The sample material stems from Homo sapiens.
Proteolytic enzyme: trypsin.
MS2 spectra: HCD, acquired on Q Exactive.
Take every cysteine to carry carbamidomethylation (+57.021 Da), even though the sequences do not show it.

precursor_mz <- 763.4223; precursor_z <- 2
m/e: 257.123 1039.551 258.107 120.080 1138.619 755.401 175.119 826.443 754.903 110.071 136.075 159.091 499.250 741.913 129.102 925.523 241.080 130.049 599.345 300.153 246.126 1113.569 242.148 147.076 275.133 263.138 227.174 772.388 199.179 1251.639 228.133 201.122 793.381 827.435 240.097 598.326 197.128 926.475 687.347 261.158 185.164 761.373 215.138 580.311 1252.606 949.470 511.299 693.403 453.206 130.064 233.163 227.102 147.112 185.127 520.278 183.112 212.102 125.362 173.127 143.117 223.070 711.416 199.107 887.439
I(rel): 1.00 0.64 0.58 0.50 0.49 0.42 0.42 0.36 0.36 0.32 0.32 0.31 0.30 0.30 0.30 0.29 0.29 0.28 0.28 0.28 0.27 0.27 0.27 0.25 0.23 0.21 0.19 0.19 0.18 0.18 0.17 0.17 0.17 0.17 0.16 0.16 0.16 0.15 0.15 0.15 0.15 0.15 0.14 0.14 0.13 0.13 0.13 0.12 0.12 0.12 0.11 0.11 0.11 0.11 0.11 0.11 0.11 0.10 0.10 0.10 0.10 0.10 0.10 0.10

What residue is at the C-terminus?
Glutamine, Q.

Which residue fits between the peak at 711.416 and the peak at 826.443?
Subtraction gives 115.027, which matches the residue mass of aspartate (D) (115.027).

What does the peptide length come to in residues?
The peptide is 13 residues long.

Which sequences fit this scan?
IFIHSLDVNVIQQ - 0.99

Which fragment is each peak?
{"257.123": "y(2)-H2O", "1039.551": "b(9)", "258.107": "y(2)-NH3", "120.080": "immonium F", "1138.619": "b(10)", "755.401": "prec-NH3++ iso1", "826.443": "b(7)", "754.903": "prec-NH3++", "110.071": "immonium H", "130.049": "y(1)-NH3", "147.076": "y(1)", "275.133": "y(2)", "598.326": "b(5)", "261.158": "b(2)", "511.299": "b(4)", "693.403": "b(6)-H2O", "453.206": "int(HSLD)", "233.163": "a(2)", "520.278": "b(9)++", "711.416": "b(6)"}